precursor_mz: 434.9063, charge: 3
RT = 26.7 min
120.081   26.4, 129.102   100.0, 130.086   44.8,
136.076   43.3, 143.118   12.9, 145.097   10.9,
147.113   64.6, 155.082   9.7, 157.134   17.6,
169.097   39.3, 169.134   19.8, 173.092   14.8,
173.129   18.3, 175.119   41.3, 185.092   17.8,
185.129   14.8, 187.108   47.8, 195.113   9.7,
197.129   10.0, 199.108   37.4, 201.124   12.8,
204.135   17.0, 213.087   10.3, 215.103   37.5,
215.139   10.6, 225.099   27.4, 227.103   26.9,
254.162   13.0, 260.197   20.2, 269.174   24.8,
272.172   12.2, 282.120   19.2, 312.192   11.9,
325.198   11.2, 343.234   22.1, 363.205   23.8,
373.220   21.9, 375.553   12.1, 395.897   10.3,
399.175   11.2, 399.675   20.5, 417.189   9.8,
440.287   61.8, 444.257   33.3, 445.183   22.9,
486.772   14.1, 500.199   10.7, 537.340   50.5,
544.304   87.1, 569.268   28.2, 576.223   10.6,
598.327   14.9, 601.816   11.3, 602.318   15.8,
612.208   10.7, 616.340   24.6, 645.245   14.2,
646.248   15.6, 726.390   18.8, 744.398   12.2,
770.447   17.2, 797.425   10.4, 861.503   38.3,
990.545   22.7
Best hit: IATTTAGAATATPR, probability 0.90
Precursor mass error: +2.4 ppm | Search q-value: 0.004 | Measured neutral mass: 1301.697 Da | Order not shown by the fragments: I1-A2, T3-A6, G7-T10
Assignments: a2+ at 157.134, y1+ at 175.119, b2+ at 185.129, y2-H2O+ at 254.162, y2+ at 272.172, y3+ at 373.220, y4+ at 444.257, y8-H2O+ at 726.390, y8+ at 744.398, y9-H2O+ at 797.425
Apparently also in the isolation window: SHGYMSTPPPVK/3 at m/z 434.22, with y1+ at 147.113, b2+ at 225.099, b3+ at 282.120, y3+ at 343.234, y4+ at 440.287, b4+ at 445.183, y5+ at 537.340, b5+ at 576.223

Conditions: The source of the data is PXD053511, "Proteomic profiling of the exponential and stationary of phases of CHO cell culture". The analysed material came from Cricetulus griseus. Proteolysis: trypsin. Instrument: Orbitrap Eclipse, HCD.